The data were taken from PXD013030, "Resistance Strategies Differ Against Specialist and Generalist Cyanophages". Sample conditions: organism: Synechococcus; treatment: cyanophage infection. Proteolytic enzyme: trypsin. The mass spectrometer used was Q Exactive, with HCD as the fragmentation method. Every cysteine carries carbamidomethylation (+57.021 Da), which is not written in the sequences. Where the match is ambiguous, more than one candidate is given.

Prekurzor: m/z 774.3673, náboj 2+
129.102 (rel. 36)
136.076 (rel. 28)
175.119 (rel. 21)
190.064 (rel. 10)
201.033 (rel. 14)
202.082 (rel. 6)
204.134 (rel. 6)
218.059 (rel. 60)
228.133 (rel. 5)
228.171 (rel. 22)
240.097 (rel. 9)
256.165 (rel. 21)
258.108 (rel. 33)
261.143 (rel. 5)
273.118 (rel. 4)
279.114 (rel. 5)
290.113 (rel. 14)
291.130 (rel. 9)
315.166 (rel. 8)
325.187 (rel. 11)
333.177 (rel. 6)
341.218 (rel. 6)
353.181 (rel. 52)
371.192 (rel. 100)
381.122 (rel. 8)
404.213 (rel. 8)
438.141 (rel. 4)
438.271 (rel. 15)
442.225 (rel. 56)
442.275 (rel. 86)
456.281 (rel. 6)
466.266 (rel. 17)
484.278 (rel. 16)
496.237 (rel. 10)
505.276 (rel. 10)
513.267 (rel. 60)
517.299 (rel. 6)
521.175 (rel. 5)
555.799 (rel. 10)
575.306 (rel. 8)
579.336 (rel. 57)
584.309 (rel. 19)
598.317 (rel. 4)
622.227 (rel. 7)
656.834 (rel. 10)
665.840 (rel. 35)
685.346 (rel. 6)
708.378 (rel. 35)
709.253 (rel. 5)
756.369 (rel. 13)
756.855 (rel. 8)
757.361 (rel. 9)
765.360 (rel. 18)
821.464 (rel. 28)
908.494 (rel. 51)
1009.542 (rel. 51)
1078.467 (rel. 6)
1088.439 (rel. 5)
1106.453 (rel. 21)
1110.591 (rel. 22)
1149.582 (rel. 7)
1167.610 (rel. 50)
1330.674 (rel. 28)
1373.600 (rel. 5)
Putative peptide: GCYGTTSLEHPAVR
P(correct): 0.50
Other candidates: GCYGTTSIEHPAVR [0.50]
Leucine and isoleucine cannot be told apart here.
What each peak is under the best match:
m/z 136.08: Imm-Y
m/z 175.12: y1
m/z 190.06: a2
m/z 218.06: b2
m/z 381.12: b3
m/z 438.14: b4
m/z 442.28: y4
m/z 505.28: y9^2
m/z 521.18: b5-18
m/z 555.80: y10^2
m/z 575.31: y11-18^2
m/z 579.34: y5
m/z 584.31: y11^2
m/z 622.23: b6-18
m/z 656.83: y12-18^2
m/z 665.84: y12^2
m/z 708.38: y6
m/z 709.25: b7-18
m/z 765.36: p-18^2
m/z 821.46: y7
m/z 908.49: y8
m/z 1009.54: y9
m/z 1078.47: a10
m/z 1088.44: b10-18
m/z 1106.45: b10
m/z 1110.59: y10
m/z 1167.61: y11
m/z 1330.67: y12